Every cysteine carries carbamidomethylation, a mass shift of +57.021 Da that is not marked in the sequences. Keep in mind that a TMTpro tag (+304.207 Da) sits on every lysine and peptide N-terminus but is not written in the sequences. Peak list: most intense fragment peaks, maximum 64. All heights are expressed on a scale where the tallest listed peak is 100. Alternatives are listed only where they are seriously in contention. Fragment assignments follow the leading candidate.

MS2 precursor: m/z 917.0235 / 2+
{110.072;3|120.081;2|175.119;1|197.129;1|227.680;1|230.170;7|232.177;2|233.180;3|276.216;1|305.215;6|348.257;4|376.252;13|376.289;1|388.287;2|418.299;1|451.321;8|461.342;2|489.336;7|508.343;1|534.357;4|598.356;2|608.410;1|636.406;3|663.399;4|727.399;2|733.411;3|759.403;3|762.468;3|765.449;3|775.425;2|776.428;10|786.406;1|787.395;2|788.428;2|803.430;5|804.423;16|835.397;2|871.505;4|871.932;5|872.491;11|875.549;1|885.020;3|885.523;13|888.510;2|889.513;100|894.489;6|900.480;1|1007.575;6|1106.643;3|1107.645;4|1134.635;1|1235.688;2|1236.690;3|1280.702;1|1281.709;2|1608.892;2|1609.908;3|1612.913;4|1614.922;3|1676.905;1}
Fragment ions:
376.252  b1
451.321  y1
489.336  b2
305.215  intact tag
894.489  b5
1007.575  b6
663.399  y3-CH4SO
534.357  y2-CH4SO
348.257  a1
636.406  b3
765.449  b4
885.020  p-CH4SO^2+
1236.690  b8 M+1
1106.643  b7
762.468  y4-CH4SO
1235.688  b8
727.399  y3
598.356  y2
1281.709  y8-CH4SO M+1
461.342  a2
120.081  immonium F
875.549  y5-CH4SO
608.410  a3
1280.702  y8-CH4SO
Top candidate: AIFEELVEM(+15.99)K
Confidence: 0.99
Other contenders: none found
Chemical formula: C71[13C]14H139N13[15N]4O24S
Mass error: +4.0 ppm
Matched intensity: 29%
Protein match: Abnormal spindle-like microcephaly-associated protein (ASPM, Q8IZT6)
Order not shown by the fragments: none

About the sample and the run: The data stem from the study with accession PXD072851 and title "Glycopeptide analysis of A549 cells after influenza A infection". Sample conditions: organism: Homo sapiens; influenza A virus; strain: A549; material: cells; fraction: F14. Proteins were digested with trypsin. Tandem mass spectra were obtained by HCD.